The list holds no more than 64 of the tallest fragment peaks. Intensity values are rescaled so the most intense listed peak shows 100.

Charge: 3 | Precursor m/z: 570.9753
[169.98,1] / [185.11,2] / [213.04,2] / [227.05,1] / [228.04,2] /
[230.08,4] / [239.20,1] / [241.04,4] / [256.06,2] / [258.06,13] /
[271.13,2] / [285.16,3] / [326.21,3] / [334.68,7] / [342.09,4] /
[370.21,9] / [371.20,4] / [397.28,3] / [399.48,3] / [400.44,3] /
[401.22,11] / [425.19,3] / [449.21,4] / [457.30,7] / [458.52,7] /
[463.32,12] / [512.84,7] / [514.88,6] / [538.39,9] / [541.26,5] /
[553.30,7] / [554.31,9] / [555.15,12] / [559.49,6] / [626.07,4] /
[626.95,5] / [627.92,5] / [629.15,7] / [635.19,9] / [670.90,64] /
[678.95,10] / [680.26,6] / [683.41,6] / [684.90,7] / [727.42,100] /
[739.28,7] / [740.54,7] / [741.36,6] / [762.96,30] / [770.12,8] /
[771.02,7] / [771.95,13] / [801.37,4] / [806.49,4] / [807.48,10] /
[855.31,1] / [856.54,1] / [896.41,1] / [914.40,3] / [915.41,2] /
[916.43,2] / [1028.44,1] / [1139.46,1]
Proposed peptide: WAIAQLNYADMLK(+8.01)R(+10.01)
Probability: 99%
PTMs: a heavy SILAC label on K13 and a heavy SILAC label on R14 | Elemental formula: C65[13C]12H121N15[15N]6O20S | Share of listed intensity explained: 50% | Bond coverage: 8 of 13 | Protein: Cytoplasmic dynein 1 heavy chain 1 (DYNC1H1, Q14204) | Location: 3395-3408 | Taxon: Homo sapiens | Order taken from the database: Q5-L6, Y8-A9, D10-K13
Fragment matches: y1 185.11, a2 230.08, b2 258.06, y8 2+ 514.88, b5-NH3 553.30, y10 2+ 635.19, y11 2+ 670.90, y5 680.26, b6 683.41, y12 2+ 727.42, y13 2+ 762.96, y7 914.40, y7 isotope 915.41, y8 1028.44

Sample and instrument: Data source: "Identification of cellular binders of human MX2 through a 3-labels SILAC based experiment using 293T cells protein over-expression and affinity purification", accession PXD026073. Taxon: Homo sapiens. SILAC-labelled 293T cells transfected with tagged constructs; streptavidin affinity purification; pooled samples on SDS-PAGE, in-gel trypsin digestion; nanoLC C18 reversed phase, Orbitrap Velos Pro, data-dependent Top20 CID. Recorded for this sample: strain: 293T; material: cell lysate; extract: streptavidin affinity purification. The protease here was trypsin. Acquired on LTQ Orbitrap Velos. Fragment tolerance: 0.5 m/z.